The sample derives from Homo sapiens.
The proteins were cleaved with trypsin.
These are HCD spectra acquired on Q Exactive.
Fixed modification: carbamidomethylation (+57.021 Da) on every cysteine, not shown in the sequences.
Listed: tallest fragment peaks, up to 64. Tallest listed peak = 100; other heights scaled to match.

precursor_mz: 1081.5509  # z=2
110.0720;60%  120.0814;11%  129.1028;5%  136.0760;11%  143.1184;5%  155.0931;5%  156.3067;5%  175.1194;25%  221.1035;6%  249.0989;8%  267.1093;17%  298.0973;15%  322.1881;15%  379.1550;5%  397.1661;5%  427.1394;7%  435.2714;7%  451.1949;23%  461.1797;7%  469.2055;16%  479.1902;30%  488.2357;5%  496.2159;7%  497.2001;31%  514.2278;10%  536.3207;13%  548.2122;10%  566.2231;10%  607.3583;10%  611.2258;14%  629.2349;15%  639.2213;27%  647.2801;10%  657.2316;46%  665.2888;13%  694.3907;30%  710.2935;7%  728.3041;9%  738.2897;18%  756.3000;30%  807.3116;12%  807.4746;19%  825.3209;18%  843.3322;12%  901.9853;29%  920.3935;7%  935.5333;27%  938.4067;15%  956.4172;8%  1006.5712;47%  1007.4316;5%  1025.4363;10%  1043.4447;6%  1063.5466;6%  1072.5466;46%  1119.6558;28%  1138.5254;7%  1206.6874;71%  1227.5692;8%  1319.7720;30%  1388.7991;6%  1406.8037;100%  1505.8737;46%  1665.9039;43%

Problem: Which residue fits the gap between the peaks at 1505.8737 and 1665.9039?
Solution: A difference of 160.0302 is observed; it matches cysteine (C) with carbamidomethylation, residue mass 160.0306.

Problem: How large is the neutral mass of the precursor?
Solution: Mass (neutral) 2161.087 Da, computed as (m/z − 1.00728) × 2.

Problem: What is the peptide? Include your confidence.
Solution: ETEHCVSLSLAQLSATIFR [secure]

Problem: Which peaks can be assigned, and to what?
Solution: y13 at 1406.80, y11 at 1206.69, imm. H at 110.07, y9 at 1006.57, y14 at 1505.87, b5 at 657.23, parent-H2O^2 at 1072.55, y15 at 1665.90, b4 at 497.20, b4-H2O at 479.19, y12 at 1319.77, y6 at 694.39, b6 at 756.30, y16^2 at 901.99, y10 at 1119.66, b5-H2O at 639.22, y8 at 935.53, y1 at 175.12, y7 at 807.47, b6-H2O at 738.29, b7-H2O at 825.32, int(EH) at 267.11, a4 at 469.21, a5 at 629.23, b8-H2O at 938.41, y2 at 322.19, int(HC) at 298.10, y4 at 536.32, b7 at 843.33, imm. F at 120.08, y5 at 607.36, b9-H2O at 1025.44, a6 at 728.30, b8 at 956.42, int(EH-H2O) at 249.10, b11 at 1227.57, y3 at 435.27, int(EHC) at 427.14, b10-H2O at 1138.53, y13-H2O at 1388.80, b9 at 1043.44, int(HCV) at 397.17